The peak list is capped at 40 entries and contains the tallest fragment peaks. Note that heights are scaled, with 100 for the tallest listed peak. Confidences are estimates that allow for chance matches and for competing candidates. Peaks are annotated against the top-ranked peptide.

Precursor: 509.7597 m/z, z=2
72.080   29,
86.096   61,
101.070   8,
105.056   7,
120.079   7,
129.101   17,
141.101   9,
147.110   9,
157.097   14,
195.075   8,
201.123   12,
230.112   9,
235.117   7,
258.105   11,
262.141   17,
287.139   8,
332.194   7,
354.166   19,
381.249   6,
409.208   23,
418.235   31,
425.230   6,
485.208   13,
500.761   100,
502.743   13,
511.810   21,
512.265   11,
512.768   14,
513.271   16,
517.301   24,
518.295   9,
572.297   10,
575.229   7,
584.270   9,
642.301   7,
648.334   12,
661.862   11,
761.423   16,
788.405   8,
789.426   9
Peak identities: 147.110 = y1, 262.141 = y2, 418.235 = y4, 517.301 = y5, 648.334 = y6, 761.423 = y7, 258.105 = b2, 129.101 = y1-H2O, 354.166 = b3-NH3, 485.208 = b4-NH3, 584.270 = b5-NH3, 101.070 = a1, 230.112 = a2, 500.761 = precursor-H2O²⁺, 157.097 = int. VG, 72.080 = imm(V), 86.096 = imm(L/I)
Proposed sequence: QELMVGVDK (confidence 0.99)
Modifications: none
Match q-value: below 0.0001
Source protein: RNA polymerase-binding transcription factor DksA (dksA, Q88DX5)
Protein positions: 45-53
Protein's organism: Pseudomonas putida
Residues whose order the peaks leave open: Q1-E2, G6-V7

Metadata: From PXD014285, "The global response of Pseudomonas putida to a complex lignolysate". Species sampled: Pseudomonas putida KT2440. Enzyme used for proteolysis: trypsin. For these measurements the instrument was 6550 iFunnel Q-TOF LC/MS.